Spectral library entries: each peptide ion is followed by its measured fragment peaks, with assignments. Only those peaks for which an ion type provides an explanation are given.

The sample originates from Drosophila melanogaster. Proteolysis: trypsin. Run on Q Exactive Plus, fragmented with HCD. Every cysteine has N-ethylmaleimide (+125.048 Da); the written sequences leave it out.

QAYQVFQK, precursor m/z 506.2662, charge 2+
72.082 56 [immonium V]
84.045 27 [immonium Q-NH3]
84.081 55 [immonium K-NH3]
101.071 39 [a1]
120.081 36 [immonium F]
129.103 67 [y1-H2O]
130.087 25 [y1-NH3]
136.076 100 [immonium Y]
147.113 39 [y1]
172.109 18 [a2]
200.103 12 [b2]
258.145 18 [y2-NH3]
275.171 11 [y2]
292.129 11 [internal YQ]
422.240 23 [y3]
474.200 10 [b4-NH3]
497.263 70 [p-H2O^2]
521.308 23 [y4]
572.282 12 [b5-H2O]
632.340 16 [y5-NH3]
Match probability: 0.99

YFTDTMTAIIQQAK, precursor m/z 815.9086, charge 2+
120.081 44 [immonium F]
129.103 37 [y1-H2O]
136.076 100 [immonium Y]
147.113 19 [y1]
199.181 16 [internal II-CO]
201.124 16 [y2-NH3]
217.082 10 [internal TD]
227.176 20 [internal II]
283.144 99 [a2]
311.139 50 [b2]
318.130 11 [internal TDT]
329.182 11 [y3-NH3]
346.209 15 [y3]
412.187 12 [b3]
457.240 13 [y4-NH3]
474.268 28 [y4]
587.352 45 [y5]
700.436 26 [y6]
771.472 32 [y7]
806.905 10 [p-H2O^2]
872.521 58 [y8]
1003.561 32 [y9]
1104.609 24 [y10]
1219.638 23 [y11]
1320.683 52 [y12]
Match probability: 0.99

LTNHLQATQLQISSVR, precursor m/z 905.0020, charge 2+
175.119 29 [y1]
251.151 9 [internal HL]
252.109 9 [internal NH]
438.246 27 [a4]
448.253 23 [y4]
466.241 43 [b4]
551.331 23 [a5]
561.339 11 [y5]
579.325 48 [b5]
689.396 17 [y6]
707.385 26 [b6]
740.915 25 [y13^2]
778.423 16 [b7]
797.936 29 [y14^2]
802.478 13 [y7]
848.463 9 [y15^2]
895.997 36 [p-H2O^2]
896.492 59 [p-NH3^2]
930.538 19 [y8]
1031.585 39 [y9]
1102.621 65 [y10]
1230.679 100 [y11]
1343.767 52 [y12]
Match probability: 0.99

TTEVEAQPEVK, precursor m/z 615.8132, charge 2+
101.071 32 [immonium Q]
102.056 24 [immonium E]
129.102 80 [y1-H2O]
130.087 68 [y1-NH3]
147.113 63 [y1]
175.108 60 [a2]
185.092 91 [b2-H2O]
203.103 73 [b2]
314.135 40 [b3-H2O]
332.146 34 [b3]
472.276 97 [y4]
671.375 50 [y6]
800.417 100 [y7]
899.483 83 [y8]
1028.533 62 [y9]
Match probability: 0.99

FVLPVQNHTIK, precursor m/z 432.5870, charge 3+
101.072 4 [immonium Q]
110.072 5 [immonium H]
120.081 100 [immonium F]
129.102 13 [y1-H2O]
130.087 7 [y1-NH3]
147.113 15 [y1]
169.134 20 [internal PV-CO]
183.149 5 [internal LP-CO]
197.129 11 [internal PV]
211.144 7 [internal LP]
219.149 63 [a2]
247.144 30 [b2]
260.197 3 [y2]
325.187 2 [internal PVQ]
361.245 3 [y3]
420.240 4 [y7^2]
459.762 7 [y8-H2O^2]
460.254 5 [y8-NH3^2]
468.767 65 [y8^2]
516.798 2 [y9-NH3^2]
525.309 22 [y9^2]
576.290 3 [internal PVQNH]
612.348 5 [y5]
722.397 2 [y6-H2O]
723.379 4 [y6-NH3]
740.405 14 [y6]
839.473 11 [y7]
936.526 8 [y8]
Match probability: 0.99